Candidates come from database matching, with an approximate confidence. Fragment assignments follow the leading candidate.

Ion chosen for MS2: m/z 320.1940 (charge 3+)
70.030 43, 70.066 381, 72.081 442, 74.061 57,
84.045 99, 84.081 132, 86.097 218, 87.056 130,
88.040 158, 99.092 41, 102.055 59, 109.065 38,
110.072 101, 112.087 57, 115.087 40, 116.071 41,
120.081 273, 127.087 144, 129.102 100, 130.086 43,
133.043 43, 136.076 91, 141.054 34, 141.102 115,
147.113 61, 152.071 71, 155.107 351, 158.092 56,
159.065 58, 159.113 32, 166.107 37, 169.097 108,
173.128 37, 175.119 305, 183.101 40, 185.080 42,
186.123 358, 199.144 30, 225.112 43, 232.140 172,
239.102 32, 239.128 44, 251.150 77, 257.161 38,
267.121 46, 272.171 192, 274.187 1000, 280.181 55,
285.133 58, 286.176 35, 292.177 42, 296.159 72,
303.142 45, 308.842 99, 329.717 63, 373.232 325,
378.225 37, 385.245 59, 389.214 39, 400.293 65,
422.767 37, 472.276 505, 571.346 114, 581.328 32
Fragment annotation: y1 +R 175.119; y2 +G 232.140; b6 571.346; y1-NH3 158.092; a2 173.128; imm(V) 72.081; imm(L/I) 86.097; imm(R-NH3) 112.087
Hits:
* SLGISIVGGR [55%]
Neutral mass: 957.560 Da

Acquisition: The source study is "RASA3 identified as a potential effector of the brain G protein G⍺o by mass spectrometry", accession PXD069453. organism=Mus musculus. Sample conditions: material: whole brain lysate immunoprecipitate; treatment: control IgG IP; extract: gel plug in-gel tryptic digest. Digestion: trypsin. MS/MS acquired on Q Exactive Plus.